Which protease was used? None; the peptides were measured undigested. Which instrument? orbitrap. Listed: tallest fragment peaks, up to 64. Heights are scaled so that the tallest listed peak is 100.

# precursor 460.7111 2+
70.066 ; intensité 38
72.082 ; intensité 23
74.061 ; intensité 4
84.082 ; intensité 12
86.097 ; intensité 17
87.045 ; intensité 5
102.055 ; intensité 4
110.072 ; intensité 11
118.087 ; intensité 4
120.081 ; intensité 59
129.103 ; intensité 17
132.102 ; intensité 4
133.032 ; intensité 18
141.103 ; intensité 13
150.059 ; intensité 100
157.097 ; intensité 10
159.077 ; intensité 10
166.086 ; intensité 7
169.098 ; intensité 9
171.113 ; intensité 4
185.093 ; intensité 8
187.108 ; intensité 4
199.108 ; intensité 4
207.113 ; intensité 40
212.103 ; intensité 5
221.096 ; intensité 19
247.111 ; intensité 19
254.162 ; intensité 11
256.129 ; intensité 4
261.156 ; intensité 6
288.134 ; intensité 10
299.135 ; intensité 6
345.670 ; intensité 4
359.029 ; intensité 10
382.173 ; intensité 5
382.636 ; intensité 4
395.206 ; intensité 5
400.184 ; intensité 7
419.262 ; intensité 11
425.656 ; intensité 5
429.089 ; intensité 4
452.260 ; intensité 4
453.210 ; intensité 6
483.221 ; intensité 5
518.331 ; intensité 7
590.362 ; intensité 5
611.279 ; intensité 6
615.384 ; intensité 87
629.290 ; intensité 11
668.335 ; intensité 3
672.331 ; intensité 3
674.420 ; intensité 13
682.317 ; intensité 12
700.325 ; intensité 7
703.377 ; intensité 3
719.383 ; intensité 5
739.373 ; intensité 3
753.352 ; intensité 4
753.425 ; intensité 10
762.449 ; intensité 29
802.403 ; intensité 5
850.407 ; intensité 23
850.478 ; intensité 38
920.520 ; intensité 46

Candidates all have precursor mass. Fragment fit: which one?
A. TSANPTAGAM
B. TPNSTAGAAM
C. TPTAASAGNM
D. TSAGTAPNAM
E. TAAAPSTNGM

The peptide is TPNSTAGAAM (B). Count of matched b and y ions: 3 for A, 6 for B, 2 for C, 3 for D and 1 for E.

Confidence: very strong, 99%
Interpreted peaks: {"immonium P": 70.07, "a1": 74.06, "y1": 150.06, "a2": 171.11, "b2": 199.11, "y2": 221.10, "int. PNS": 299.14, "b4-H2O": 382.17, "b4": 400.18, "b5-H2O": 483.22, "b7-H2O": 611.28, "b7": 629.29, "a8": 672.33, "b8-H2O": 682.32, "b8": 700.33, "b9-H2O": 753.35}